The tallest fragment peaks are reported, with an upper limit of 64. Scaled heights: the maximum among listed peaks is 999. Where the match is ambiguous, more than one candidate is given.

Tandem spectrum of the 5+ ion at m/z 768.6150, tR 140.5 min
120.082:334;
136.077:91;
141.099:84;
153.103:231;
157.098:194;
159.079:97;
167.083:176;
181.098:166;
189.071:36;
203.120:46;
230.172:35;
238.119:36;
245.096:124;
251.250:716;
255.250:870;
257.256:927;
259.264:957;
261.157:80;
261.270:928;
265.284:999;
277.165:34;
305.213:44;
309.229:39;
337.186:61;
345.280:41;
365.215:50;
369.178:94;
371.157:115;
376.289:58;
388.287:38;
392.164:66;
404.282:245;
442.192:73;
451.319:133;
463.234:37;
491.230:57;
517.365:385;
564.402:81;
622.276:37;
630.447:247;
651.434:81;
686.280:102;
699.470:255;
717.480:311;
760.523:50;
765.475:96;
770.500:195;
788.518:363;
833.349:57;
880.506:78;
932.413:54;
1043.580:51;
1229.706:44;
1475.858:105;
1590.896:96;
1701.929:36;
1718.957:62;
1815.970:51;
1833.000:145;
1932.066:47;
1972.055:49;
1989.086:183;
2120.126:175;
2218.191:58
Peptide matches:
1) [TMTpro]-VIISAPSADAPM[Oxidation]FVMGVNQDK[TMTpro]YDNSLK[TMTpro], probability 0.75
2) [TMTpro]-VIISAPSADAPMFVM[Oxidation]GVNQDK[TMTpro]YDNSLK[TMTpro], probability 0.25
Explained peaks for the first candidate: {"imm(F)": 120.08, "imm(Y)": 136.08, "intact tag": 305.21, "PSAD internal": 371.16, "a1": 376.29, "PM[Oxidation]F internal": 392.16, "b1": 404.28, "PSADA internal": 442.19, "y1": 451.32, "PM[Oxidation]FV internal": 491.23, "b2": 517.37, "y2": 564.40, "PM[Oxidation]FVM internal": 622.28, "b3": 630.45, "y3": 651.43, "b4-H2O": 699.47, "b4": 717.48, "a5": 760.52, "y4": 765.48, "b5-H2O": 770.50, "b5": 788.52, "y5": 880.51, "b10": 1229.71, "y7": 1475.86, "y8": 1590.90, "b14-H2O": 1701.93, "y9": 1718.96, "y10-NH3": 1815.97, "y10": 1833.00, "y11": 1932.07, "y12-NH3": 1972.06, "y12": 1989.09, "y13": 2120.13}

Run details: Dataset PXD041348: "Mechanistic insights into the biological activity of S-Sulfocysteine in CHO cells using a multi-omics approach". The sample comes from Cricetulus griseus. Conditions of this sample: run type: fraction series; strain: CHO-K1 GS; material: cells; extract: tryptic peptides, high pH reversed-phase fraction; fraction: fraction 4. Proteins were digested with trypsin. Data acquired on timsTOF Pro.